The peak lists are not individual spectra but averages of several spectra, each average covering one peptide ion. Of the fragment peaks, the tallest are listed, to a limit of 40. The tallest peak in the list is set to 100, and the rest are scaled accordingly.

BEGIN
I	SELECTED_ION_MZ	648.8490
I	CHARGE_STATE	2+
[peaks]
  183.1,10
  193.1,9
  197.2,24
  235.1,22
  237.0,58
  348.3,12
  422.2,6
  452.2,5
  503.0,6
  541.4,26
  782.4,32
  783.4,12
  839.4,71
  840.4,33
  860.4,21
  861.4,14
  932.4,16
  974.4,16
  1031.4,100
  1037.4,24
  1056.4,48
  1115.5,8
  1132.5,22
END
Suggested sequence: AAVESGSPLVPNR (probable, 90%)
Mods: none | Molecular formula: C55H93N17O19 | Explained intensity: 31%
Identified fragments: y6²⁺ (348.3), y7 (782.4), y8 (839.4), y10-H2O (1037.4), y7 isotope (783.4), y8 isotope (840.4)

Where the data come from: In terms of species, the sample is from Zea mays. Fragmented by HCD. Fragment masses are of low resolution, good to about 0.5 m/z.